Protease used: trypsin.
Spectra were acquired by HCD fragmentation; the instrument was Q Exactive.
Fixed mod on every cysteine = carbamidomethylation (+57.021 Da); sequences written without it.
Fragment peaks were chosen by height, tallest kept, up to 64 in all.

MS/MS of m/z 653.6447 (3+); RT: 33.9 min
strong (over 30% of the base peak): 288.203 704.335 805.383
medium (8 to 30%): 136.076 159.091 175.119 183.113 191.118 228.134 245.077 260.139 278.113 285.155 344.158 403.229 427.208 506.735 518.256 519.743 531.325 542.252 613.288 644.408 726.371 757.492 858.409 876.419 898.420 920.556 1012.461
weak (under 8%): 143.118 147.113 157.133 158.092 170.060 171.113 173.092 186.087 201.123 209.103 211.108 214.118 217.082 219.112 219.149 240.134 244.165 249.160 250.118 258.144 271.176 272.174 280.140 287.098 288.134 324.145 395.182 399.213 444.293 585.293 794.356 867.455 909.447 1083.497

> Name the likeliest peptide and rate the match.
1. FAAHWLGDNAATWDDLR (99%)

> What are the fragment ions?
internal LG-CO = 143.118; y1-NH3 = 158.092; Imm-W = 159.091; internal LG = 171.113; internal AT = 173.092; y1 = 175.119; internal NA = 186.087; a2 = 191.118; internal AH = 209.103; b2 = 219.112; internal TW-CO = 260.139; y2-NH3 = 271.176; internal AAH = 280.140; internal GDN = 287.098; internal TW = 288.134; y2 = 288.203; internal HW = 324.145; y5-NH3²⁺ = 344.158; internal AHW = 395.182; a4 = 399.213; y3 = 403.229; b4 = 427.208; b9²⁺ = 506.735; y4 = 518.256; b10²⁺ = 542.252; a5 = 585.293; b5 = 613.288; y5 = 704.335; b6 = 726.371; y6 = 805.383; y7-H2O = 858.409; y7 = 876.419; b8 = 898.420; b9 = 1012.461; b10 = 1083.497

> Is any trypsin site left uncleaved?
Count: 0.

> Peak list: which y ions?
y1, y2, y3, y4, y5, y6 and y7.

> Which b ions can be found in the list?
b2, b4, b5, b6, b8, b9 and b10.